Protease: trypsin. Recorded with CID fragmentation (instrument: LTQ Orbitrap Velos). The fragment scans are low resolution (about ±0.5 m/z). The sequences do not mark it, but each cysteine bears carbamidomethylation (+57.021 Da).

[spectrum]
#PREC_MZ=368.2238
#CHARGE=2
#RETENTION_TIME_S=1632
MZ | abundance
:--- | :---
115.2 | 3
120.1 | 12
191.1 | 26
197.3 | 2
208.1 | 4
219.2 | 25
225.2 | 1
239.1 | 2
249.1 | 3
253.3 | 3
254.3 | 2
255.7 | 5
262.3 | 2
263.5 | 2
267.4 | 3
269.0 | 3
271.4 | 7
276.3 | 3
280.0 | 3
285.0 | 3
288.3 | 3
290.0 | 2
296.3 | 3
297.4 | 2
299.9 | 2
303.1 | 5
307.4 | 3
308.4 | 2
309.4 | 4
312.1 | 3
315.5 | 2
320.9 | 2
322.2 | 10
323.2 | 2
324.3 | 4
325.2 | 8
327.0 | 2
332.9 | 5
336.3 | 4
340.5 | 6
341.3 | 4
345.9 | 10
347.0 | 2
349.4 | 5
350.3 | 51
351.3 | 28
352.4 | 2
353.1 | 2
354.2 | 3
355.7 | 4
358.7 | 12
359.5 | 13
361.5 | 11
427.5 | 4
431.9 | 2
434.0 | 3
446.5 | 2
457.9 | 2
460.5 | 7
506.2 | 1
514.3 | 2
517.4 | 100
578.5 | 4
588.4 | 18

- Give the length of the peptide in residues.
  Peptide length = 7 residues.

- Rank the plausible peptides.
  FAGVTIK
Chance of being right: 0.85

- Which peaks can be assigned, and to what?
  [(361.5, "y(3)"), (460.5, "y(4)"), (517.4, "y(5)"), (588.4, "y(6)"), (219.2, "b(2)"), (276.3, "b(3)"), (191.1, "a(2)"), (359.5, "parent-H2O++")]

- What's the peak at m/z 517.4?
  The peak at m/z 517.4 comes from y(5), that is, the last 5 residues (GVTIK), charge 1+.

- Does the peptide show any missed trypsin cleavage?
  The peptide contains none.

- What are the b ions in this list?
  b2 and b3.

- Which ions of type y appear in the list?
  y3, y4, y5 and y6.